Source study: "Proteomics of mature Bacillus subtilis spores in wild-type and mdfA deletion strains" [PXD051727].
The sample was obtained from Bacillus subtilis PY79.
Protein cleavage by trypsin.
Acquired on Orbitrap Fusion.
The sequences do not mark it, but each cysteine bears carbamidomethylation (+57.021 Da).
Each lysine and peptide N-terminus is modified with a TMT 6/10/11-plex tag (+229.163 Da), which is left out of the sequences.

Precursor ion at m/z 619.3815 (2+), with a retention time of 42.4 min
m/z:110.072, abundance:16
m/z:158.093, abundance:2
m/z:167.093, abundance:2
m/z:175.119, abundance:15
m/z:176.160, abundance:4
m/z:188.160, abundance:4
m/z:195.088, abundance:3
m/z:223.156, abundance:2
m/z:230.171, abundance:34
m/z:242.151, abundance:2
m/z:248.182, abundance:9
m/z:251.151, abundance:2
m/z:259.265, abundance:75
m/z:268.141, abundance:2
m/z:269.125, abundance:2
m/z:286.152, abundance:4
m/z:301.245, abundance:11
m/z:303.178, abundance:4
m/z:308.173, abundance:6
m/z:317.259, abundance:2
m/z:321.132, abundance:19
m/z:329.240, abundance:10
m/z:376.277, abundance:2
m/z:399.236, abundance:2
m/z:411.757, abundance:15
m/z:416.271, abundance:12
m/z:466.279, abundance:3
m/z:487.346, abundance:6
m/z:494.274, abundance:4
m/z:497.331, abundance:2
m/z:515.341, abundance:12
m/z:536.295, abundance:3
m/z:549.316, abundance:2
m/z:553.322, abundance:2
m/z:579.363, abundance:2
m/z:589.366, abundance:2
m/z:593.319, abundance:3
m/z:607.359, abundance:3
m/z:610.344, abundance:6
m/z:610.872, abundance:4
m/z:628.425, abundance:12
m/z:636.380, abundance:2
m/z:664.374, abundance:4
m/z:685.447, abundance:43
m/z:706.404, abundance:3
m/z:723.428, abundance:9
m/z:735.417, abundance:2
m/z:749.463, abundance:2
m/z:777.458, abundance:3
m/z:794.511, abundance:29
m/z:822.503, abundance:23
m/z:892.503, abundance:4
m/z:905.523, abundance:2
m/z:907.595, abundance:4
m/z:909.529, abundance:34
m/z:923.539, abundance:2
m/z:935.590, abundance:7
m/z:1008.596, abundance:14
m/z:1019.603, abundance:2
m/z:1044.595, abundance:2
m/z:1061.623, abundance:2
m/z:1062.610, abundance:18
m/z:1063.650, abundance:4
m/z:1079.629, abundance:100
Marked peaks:
175.119,y1 +R
303.178,y2 +Q
553.322,y4 +HI
610.344,y5 +G
723.428,y6 +L
909.529,y8 +SV
329.240,b1 +V
416.271,b2 +S
515.341,b3 +V
628.425,b4 +L
685.447,b5 +G
822.503,b6 +H
411.757,b6^2
935.590,b7 +I
1063.650,b8 +Q
158.093,y1-NH3
286.152,y2-NH3
399.236,y3-NH3
536.295,y4-NH3
593.319,y5-NH3
706.404,y6-NH3
892.503,y8-NH3
497.331,b3-H2O
301.245,a1
487.346,a3
794.511,a6
907.595,a7
610.872,precursor-NH3^2
167.093,int(GH-CO)
195.088,int(GH)
223.156,int(HI-CO)
242.151,int(IQ)
251.151,int(HI)
308.173,int(LGH)
110.072,imm(H)
230.171,intact tag
Likeliest peptide: VSVLGHIQR (0.99)
Modifications: only the fixed ones | Formula: C52[13C]4H97N16[15N]O14 | Error: -1.7 ppm | Intensity explained: 55% | Bond coverage: 8 of 8 | Protein match: ATP-dependent 6-phosphofructokinase (pfkA, O34529) | Position in protein: 244-252 | Neutral mass: 1236.748 Da | Stretches of unproven order: none